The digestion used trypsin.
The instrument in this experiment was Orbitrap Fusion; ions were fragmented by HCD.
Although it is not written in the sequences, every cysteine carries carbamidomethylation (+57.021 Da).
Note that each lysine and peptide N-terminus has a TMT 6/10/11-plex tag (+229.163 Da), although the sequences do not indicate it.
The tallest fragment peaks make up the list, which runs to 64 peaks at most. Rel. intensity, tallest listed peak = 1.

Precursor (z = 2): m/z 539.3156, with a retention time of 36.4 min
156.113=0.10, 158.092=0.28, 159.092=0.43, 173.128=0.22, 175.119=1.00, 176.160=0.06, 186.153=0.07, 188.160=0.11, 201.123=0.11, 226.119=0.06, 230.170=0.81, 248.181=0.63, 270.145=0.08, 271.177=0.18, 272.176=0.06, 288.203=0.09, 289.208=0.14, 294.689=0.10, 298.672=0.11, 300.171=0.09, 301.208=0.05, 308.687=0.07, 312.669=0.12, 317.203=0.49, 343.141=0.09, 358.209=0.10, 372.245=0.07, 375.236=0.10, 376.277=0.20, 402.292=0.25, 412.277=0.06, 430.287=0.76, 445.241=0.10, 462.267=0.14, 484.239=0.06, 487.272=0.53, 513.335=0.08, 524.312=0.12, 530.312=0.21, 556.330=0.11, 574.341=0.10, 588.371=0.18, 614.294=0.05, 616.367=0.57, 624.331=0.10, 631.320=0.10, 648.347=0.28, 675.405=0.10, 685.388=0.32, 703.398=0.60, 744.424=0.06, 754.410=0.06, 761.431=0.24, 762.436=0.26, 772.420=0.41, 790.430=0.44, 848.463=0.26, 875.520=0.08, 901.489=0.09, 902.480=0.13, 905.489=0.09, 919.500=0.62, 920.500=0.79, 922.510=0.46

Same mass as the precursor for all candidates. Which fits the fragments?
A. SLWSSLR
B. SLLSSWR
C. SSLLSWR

A fits best. Count of matched b and y ions: 11 for A, 5 for B and 3 for C.

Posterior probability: 0.99
Peak assignments: [(175.119, "y1"), (230.170, "intact tag"), (430.287, "b2"), (703.398, "b4"), (616.367, "b3"), (317.203, "b1"), (790.430, "b5"), (159.092, "Imm-W"), (772.420, "b5-H2O"), (685.388, "b4-H2O"), (158.092, "y1-NH3"), (648.347, "y5"), (762.436, "a5"), (402.292, "a2"), (761.431, "y6"), (173.128, "int SL-CO"), (530.312, "parent-H2O^2"), (271.177, "y2-NH3"), (588.371, "a3"), (289.208, "a1"), (462.267, "y4"), (201.123, "int SL"), (675.405, "a4"), (375.236, "y3"), (631.320, "y5-NH3"), (445.241, "y4-NH3"), (358.209, "y3-NH3"), (300.171, "int LW"), (288.203, "y2"), (272.176, "int LW-CO"), (412.277, "b2-H2O")]